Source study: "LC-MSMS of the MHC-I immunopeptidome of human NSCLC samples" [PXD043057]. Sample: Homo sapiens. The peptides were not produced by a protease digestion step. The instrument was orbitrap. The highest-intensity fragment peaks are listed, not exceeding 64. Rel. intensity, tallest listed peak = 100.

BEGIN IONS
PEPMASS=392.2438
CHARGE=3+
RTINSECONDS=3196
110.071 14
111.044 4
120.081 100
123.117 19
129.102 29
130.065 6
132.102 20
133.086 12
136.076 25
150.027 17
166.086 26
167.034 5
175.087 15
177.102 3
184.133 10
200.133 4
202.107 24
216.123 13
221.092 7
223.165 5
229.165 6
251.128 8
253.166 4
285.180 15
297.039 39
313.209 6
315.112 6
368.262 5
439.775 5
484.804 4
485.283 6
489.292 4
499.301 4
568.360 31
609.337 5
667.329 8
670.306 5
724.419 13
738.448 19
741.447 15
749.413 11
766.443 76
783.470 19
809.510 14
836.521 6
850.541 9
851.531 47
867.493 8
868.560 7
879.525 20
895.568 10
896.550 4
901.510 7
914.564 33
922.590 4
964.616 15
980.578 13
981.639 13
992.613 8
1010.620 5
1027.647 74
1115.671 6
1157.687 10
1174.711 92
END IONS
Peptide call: RRNSLRIIF (0.99)
Mods: none
Formula: C52H91N19O12
Error: +0.1 ppm
Bonds covered: 4 of 8
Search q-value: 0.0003
Taxon: Homo sapiens
Order not fixed by the main ion series: N3-R6
Peak annotations:
120.081	immonium F
166.086	y(1)
313.209	b(2)
439.775	b(7)-H2O(2+)
766.443	b(6)-NH3
783.470	b(6)
868.560	a(7)
879.525	b(7)-NH3
896.550	b(7)
992.613	b(8)-NH3
1174.711	prec